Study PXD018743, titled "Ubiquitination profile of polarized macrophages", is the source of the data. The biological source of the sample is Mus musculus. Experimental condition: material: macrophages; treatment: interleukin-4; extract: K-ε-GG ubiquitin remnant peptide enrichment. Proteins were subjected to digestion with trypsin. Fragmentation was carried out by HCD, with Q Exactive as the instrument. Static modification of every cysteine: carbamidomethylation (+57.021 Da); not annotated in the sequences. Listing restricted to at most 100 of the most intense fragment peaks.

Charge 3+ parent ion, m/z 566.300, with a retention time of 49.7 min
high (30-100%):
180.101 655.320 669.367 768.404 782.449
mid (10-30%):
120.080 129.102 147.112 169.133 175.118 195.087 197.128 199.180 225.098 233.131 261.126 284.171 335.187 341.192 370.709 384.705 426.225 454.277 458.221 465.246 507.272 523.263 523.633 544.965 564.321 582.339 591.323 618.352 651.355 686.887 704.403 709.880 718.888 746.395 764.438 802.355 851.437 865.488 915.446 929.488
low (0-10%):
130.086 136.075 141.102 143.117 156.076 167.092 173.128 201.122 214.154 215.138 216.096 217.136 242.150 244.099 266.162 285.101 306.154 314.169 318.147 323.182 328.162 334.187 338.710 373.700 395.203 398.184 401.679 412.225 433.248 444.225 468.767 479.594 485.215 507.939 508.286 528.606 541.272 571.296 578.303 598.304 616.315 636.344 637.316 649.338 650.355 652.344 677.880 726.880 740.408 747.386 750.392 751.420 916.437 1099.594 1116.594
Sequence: IM[Oxidation]HSLGLM[Oxidation]LSQLGHK, 99%
Molecular formula: C73H125N21O21S2 | Monoisotopic mass: 1695.8800 Da | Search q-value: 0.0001 | Measured neutral mass: 1695.878 Da | Residues whose order the peaks leave open: none
Fragment ions: y1-H2O at 129.102, y1-NH3 at 130.086, y1 at 147.112, int. GH-CO at 167.092, int. SL-CO at 173.128, int. GH at 195.087, b2-CH4SO at 197.128, int. SL at 201.122, int. QL-CO at 214.154, int. SQ at 216.096, int. HS at 225.098, a2 at 233.131, int. QL at 242.150, b2 at 261.126, y2-H2O at 266.162, y2 at 284.171, int. M[Oxidation]H at 285.101, int. GLM[Oxidation] at 318.147, y3-H2O at 323.182, b6^2 at 328.162, b3-CH4SO at 334.187, y6^2 at 335.187, y3 at 341.192, b7^2 at 384.705, int. HSLG at 395.203, b3 at 398.184, y8-CH4SO^2 at 433.248, y4 at 454.277, b8^2 at 458.221, y8^2 at 465.246, y13^3 at 479.594, b4 at 485.215, y14^3 at 528.606, p-CH4SO^3 at 544.965, y5 at 582.339, b6-CH4SO at 591.323, b5 at 598.304, b6-H2O at 637.316, y12^2 at 650.355, y6-H2O at 651.355, y6-NH3 at 652.344, b6 at 655.320, y6 at 669.367, y13-CH4SO^2 at 686.887, b7-CH4SO at 704.403, y13-H2O^2 at 709.880, y13^2 at 718.888, a7 at 740.408, b7-H2O at 750.392, y7-H2O at 764.438, b7 at 768.404, y7 at 782.449, b8-CH4SO at 851.437, y8-CH4SO at 865.488, b8 at 915.446, y8 at 929.488, y10 at 1099.594